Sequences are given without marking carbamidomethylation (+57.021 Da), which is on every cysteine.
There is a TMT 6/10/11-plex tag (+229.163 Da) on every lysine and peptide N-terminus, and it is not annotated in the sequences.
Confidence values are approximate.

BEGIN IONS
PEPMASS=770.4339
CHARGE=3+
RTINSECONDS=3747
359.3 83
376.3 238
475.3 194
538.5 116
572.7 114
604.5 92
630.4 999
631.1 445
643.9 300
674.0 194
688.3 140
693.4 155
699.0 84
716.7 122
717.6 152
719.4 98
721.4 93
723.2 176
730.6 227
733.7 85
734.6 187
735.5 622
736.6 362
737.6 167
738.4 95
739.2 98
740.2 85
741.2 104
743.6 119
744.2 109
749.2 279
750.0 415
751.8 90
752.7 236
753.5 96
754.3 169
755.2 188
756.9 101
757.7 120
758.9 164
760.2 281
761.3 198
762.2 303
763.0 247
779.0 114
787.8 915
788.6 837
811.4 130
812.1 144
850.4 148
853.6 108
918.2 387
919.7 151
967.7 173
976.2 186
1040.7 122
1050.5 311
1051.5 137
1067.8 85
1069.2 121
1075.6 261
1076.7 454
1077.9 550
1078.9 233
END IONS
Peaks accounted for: {"y1 +K": 376.3, "y2 +V": 475.3, "y3 +E": 604.5, "y4 +M": 735.5, "y5 +D": 850.4, "y7 +SL": 1050.5, "y9^2+ +KD": 762.2, "y12^2+ +SEV": 919.7, "y13^2+ +L": 976.2, "b4": 688.3, "b7^2+ +VKD": 630.4, "b8^2+ +S": 674.0, "b9^2+ +L": 730.6, "b10^2+ +D": 787.8, "b11^2+ +M": 853.6, "b12^2+ +E": 918.2, "b1 or y1-NH3": 359.3, "y4 isotope": 736.6, "y7 isotope": 1051.5}
Putative IDs:
* ELSEVKDSLDMEVK (99%)
Precursor mass error: -0.3 ppm
Intensity explained: 40%
Backbone bonds with an ion: 11 of 13
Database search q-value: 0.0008
Protein match: Endophilin-A1 (Sh3gl2, Q62420)
Residues: 123-136
Organism: Mus musculus
Neutral mass: 2308.280 Da

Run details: Sample organism: Mus musculus. Sample details: method: TMT labelled, phosphopeptide enrichment, LC-MS/MS. The sample was digested using trypsin. These are CID spectra. Fragment m/z values are accurate only to about 0.5.